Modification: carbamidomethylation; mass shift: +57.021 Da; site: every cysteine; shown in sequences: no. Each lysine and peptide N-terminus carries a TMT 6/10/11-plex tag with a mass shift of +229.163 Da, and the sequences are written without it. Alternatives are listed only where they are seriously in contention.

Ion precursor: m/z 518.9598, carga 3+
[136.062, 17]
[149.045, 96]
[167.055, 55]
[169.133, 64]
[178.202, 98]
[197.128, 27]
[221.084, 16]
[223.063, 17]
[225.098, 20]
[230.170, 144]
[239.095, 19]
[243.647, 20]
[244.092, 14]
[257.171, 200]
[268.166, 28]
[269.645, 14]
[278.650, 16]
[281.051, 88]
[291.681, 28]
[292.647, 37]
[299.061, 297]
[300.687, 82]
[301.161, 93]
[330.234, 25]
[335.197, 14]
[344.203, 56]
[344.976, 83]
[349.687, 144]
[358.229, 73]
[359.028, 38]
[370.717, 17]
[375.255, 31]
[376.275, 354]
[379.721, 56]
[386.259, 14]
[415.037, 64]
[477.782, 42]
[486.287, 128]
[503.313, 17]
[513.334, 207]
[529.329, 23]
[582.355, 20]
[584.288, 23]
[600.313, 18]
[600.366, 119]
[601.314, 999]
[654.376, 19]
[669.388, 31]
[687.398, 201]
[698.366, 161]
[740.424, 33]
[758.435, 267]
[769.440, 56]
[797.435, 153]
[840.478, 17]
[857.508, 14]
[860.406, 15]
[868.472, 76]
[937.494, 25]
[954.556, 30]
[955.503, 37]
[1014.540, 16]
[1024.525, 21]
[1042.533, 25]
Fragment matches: 376.275 y1 +K, 513.334 y2 +H, 257.171 y2++, 600.366 y3 +S, 300.687 y3++, 687.398 y4 +S, 344.203 y4++, 758.435 y5 +A, 379.721 y5++, 857.508 y6 +V, 954.556 y7 +P, 477.782 y7++, 358.229 b1 +Q, 486.287 b2 +Q, 601.314 b3 +D, 698.366 b4 +P, 797.435 b5 +V, 868.472 b6 +A, 955.503 b7 +S, 1042.533 b8 +S, 582.355 y3-H2O, 291.681 y3-H2O++, 669.388 y4-H2O, 335.197 y4-H2O++, 740.424 y5-H2O, 370.717 y5-H2O++, 840.478 y6-NH3, 584.288 b3-NH3, 937.494 b7-H2O, 1024.525 b8-H2O, 330.234 a1, 769.440 a5, 1014.540 a8, 169.133 int(PV-CO), 197.128 int(PV), 225.098 int(SH), 244.092 int(QD), 268.166 int(PVA), 230.170 intact tag
Peptide: QQDPVASSHK
Match confidence: very high
Modified residues: only the fixed ones
Elemental formula: C61[13C]8H113N17[15N]2O21
Mass error: +0.5 ppm
Intensity explained: 74%
Protein match: Glutathione S-transferase omega-1 (Gsto1, O09131)
Protein positions: 206-215
Protein's organism: Mus musculus
Termini: one end was not made by the enzyme
Order not fixed by the main ion series: none

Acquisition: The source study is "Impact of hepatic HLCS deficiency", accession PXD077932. In terms of species, the sample is from Mus musculus. Recorded for this sample: run type: fraction series; material: liver; genotype: Hlcs floxed; time: 24 h fasted; tmt mix: eGFP-injected control and iCre-injected Hlcs liver knockout; fraction: 18. Protein cleavage by trypsin. The spectra come from Orbitrap Fusion Lumos, and fragmentation was by HCD.